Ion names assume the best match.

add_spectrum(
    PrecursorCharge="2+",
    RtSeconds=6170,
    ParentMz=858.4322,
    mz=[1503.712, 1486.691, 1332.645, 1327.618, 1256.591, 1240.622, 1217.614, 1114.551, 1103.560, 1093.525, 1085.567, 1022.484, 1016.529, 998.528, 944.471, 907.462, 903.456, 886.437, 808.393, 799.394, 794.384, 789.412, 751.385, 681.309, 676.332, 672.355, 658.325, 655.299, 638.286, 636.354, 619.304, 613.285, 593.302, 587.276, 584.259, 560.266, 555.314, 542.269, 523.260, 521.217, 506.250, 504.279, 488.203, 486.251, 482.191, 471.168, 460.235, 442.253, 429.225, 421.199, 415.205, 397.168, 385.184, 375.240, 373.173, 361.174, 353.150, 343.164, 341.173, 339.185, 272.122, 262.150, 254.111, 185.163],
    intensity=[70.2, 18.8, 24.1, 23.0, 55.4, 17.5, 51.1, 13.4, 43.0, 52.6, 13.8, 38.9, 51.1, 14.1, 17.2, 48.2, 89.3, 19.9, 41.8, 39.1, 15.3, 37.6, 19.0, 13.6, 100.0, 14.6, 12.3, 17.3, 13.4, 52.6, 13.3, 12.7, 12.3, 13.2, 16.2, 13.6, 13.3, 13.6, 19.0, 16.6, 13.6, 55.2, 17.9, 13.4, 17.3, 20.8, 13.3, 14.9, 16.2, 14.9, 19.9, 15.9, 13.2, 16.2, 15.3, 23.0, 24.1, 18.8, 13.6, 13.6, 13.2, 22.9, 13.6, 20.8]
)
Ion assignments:
185.163: a2
262.150: y2
375.240: y3
504.279: y4
613.285: b6
619.304: y5
658.325: y6-H2O
676.332: y6
789.412: y7
886.437: y8-NH3
903.456: y8
998.528: y9-H2O
1016.529: y9
1085.567: y10-H2O
1103.560: y10
1217.614: y11
1332.645: y12
1486.691: y14-NH3
1503.712: y14
Proposed sequence: LVGNDNSLNIGDEISR
P(correct): 99%
Other possibilities: none
Mods: none; Chemical formula: C70H118N22O28; Theoretical neutral mass: 1714.8486 Da; Error: +0.7 ppm; Matched intensity: 42%; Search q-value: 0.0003; Order not shown by the fragments: L1-V2, G3-N4, S15-R16

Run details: Recorded for this sample: organism: marine sediment microbial community; material: marine sediment proteome. The digesting enzyme was trypsin. Measurements were performed with TripleTOF 5600 as the instrument.